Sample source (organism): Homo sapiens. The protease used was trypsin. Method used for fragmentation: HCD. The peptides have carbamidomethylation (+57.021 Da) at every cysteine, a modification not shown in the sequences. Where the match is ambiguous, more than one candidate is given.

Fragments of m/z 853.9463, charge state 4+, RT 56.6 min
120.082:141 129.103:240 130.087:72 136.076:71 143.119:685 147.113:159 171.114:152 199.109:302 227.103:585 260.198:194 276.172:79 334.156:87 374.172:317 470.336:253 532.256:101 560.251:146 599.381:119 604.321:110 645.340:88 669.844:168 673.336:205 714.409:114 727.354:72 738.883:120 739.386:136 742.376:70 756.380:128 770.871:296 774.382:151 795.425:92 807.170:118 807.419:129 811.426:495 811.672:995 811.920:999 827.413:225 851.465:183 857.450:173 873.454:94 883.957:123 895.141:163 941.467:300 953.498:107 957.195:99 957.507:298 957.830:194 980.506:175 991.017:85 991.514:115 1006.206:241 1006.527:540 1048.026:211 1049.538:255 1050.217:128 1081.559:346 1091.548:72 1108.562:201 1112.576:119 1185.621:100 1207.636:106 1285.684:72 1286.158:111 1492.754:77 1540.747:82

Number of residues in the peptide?
Residue count: 29.

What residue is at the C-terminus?
Lysine [K].

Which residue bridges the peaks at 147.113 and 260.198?
The residue matching the gap of 113.085 is leucine or isoleucine (L/I), residue mass 113.084.

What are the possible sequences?
GIPEFWLTVFKNVDLLSDMVQEHDEPILK - 99%

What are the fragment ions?
imm F	120.082
y1-H2O	129.103
y1-NH3	130.087
a2	143.119
y1	147.113
b2	171.114
PE-CO internal	199.109
PE internal	227.103
y2	260.198
FK internal	276.172
FW internal	334.156
PEF internal	374.172
y4	470.336
PEFW internal	560.251
y5	599.381
y10 2+	604.321
y11 2+	669.844
PEFWL internal	673.336
y6	714.409
y12 2+	727.354
y13 2+	770.871
PEFWLT internal	774.382
y27 4+	811.426
y27 4+ isotope	811.672
y27 4+ 2nd isotope	811.920
y14 2+	827.413
y7	851.465
y22 3+	857.450
y15 2+	883.957
y23 3+	895.141
y16 2+	941.467
y8	980.506
y17 2+	991.017
y17 2+ isotope	991.514
y25 3+	1006.206
y18 2+	1048.026
y27 3+	1081.559
y9-NH3	1091.548
y9	1108.562
y20 2+	1185.621
y10	1207.636
y22 2+	1285.684
y13	1540.747